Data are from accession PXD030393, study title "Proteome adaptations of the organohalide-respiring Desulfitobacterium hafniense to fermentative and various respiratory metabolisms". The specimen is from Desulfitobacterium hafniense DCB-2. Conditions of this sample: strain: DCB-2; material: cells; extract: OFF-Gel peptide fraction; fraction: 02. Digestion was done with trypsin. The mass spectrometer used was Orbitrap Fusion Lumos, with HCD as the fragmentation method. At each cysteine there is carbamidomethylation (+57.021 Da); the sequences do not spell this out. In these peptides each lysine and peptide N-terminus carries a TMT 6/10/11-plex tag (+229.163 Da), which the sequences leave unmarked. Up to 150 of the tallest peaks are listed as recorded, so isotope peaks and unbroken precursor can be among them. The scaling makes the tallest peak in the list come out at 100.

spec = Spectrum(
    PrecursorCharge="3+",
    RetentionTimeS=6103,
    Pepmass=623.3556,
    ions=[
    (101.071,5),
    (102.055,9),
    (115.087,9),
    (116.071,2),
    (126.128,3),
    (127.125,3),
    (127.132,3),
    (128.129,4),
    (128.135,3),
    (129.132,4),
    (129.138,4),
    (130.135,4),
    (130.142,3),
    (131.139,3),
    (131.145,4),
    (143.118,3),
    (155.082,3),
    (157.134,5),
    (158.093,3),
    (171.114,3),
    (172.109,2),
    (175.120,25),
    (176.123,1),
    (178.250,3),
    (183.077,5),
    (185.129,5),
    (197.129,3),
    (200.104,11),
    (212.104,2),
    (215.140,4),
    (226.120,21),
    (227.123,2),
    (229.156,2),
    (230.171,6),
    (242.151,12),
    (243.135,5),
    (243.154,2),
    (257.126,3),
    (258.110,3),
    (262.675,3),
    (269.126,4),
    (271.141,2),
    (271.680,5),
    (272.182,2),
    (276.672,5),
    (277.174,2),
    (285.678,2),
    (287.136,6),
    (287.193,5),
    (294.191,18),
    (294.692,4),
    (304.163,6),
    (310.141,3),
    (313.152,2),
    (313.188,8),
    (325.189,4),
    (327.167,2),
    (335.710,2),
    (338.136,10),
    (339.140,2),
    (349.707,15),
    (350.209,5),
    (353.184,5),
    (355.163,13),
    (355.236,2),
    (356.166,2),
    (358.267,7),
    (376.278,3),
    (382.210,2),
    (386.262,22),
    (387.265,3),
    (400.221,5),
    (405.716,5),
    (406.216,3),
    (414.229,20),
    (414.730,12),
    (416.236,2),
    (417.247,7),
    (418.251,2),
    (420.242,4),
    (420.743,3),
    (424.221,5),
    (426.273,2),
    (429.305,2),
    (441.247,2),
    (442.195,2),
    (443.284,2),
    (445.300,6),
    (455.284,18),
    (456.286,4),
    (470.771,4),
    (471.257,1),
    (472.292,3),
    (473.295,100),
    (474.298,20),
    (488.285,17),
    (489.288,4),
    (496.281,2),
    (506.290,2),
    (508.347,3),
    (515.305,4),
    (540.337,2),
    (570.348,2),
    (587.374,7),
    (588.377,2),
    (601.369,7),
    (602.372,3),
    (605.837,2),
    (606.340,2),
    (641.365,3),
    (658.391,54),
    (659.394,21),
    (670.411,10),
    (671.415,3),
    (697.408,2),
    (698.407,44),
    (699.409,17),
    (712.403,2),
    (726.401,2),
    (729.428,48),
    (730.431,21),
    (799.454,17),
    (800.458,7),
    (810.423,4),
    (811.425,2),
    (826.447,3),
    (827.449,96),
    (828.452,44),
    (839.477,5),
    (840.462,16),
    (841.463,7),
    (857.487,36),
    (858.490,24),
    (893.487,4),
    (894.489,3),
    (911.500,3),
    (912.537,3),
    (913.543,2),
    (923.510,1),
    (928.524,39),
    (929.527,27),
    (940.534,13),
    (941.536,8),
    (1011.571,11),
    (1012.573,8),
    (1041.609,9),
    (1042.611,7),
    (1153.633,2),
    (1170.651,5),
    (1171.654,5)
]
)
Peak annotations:
175.120  y1+ +R
304.163  y2+ +E
417.247  y3+ +L
488.285  y4+ +A
601.369  y5+ +L
658.391  y6+ +G
729.428  y7+ +A
857.487  y8+ +Q
928.524  y9+ +A
1041.609  y10+ +L
1170.651  y11+ +E
287.193  b1+ +G
386.262  b2+ +V
473.295  b3+ +S
570.348  b4+ +P
698.407  b5+ +Q
827.449  b6+ +E
940.534  b7+ +L
1011.571  b8+ +A
158.093  y1-NH3+
287.136  y2-NH3+
400.221  y3-NH3+
471.257  y4-NH3+
641.365  y6-NH3+
712.403  y7-NH3+
839.477  y8-H2O+
840.462  y8-NH3+
420.242  y8-H2O++
911.500  y9-NH3+
1153.633  y11-NH3+
455.284  b3-H2O+
810.423  b6-NH3+
923.510  b7-NH3+
358.267  a2+
445.300  a3+
670.411  a5+
799.454  a6+
912.537  a7+
143.118  internal GL-CO
157.134  internal LA-CO
171.114  internal GL
172.109  internal AQ-CO
185.129  internal LA
200.104  internal AQ
215.140  internal EL-CO
226.120  internal PQ
242.151  internal AGL
243.135  internal EL
257.126  internal QAG
258.110  internal QE
271.141  internal AQA
313.152  internal SPQ
313.188  internal LAQ
355.163  internal PQE
355.236  internal GLAL
442.195  internal SPQE
101.071  immonium Q
102.055  immonium E
230.171  intact tag
126.128  reporter ion
127.125  reporter ion
127.132  reporter ion
128.129  reporter ion
128.135  reporter ion
129.132  reporter ion
129.138  reporter ion
130.135  reporter ion
130.142  reporter ion
131.139  reporter ion
131.145  reporter ion
176.123  y1+ isotope
227.123  internal PQ isotope
243.154  internal AGL isotope
356.166  internal PQE isotope
387.265  b2+ isotope
418.251  y3+ isotope
420.743  y8-H2O++ isotope
456.286  b3-H2O+ isotope
474.298  b3+ isotope
489.288  y4+ isotope
602.372  y5+ isotope
659.394  y6+ isotope
671.415  a5+ isotope
699.409  b5+ isotope
730.431  y7+ isotope
800.458  a6+ isotope
811.425  b6-NH3+ isotope
828.452  b6+ isotope
841.463  y8-NH3+ isotope
858.490  y8+ isotope
913.543  a7+ isotope
929.527  y9+ isotope
941.536  b7+ isotope
1012.573  b8+ isotope
1042.611  y10+ isotope
1171.654  y11+ isotope
Proposed sequence: GVSPQELAQAGLALER
Conf.: 99%
Formula: C78[13C]4H139N22[15N]O26; Matched intensity: 83%; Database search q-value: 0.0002; Protein match: DNA primase (dnaG, B8FTY2); Protein positions: 177-192; Measured neutral mass: 1867.045 Da; Order not fixed by the main ion series: none